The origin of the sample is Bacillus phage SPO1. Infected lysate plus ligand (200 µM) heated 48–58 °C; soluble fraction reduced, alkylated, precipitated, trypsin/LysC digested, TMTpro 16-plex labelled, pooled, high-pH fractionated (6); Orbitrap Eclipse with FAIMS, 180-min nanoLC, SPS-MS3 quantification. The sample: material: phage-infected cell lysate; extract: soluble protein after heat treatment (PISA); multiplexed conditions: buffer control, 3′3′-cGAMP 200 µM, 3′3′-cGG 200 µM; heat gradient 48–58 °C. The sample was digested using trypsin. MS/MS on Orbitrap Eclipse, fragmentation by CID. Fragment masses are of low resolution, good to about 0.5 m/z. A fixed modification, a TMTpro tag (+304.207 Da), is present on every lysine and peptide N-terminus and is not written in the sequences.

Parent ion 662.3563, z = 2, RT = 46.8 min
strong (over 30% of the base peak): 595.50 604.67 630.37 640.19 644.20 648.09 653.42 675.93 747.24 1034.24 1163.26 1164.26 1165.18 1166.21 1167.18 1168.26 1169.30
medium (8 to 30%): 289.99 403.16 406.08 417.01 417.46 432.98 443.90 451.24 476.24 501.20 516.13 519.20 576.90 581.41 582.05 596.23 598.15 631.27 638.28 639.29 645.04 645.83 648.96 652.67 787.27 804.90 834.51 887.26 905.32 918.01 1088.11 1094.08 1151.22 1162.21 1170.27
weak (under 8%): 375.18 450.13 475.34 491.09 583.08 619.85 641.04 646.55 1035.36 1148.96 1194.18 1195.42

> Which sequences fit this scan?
{"TIEVSAERD": "99%"}

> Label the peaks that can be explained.
289.99	y2
403.16	y7(2+)
406.08	b1
491.09	a2
501.20	b2-H2O
519.20	b2
576.90	y5
648.09	b3
648.96	b3 iso1
653.42	precursor-H2O(2+)
675.93	y6
747.24	b4
804.90	y7
887.26	b6-H2O
905.32	b6
918.01	y8
1034.24	b7
1035.36	b7 iso1

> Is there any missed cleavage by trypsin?
Yes, 1; the enzyme did not cut after R8.

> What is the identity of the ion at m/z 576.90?
What appears at m/z 576.90 is y5, namely the last 5 residues (SAERD), charge 1+.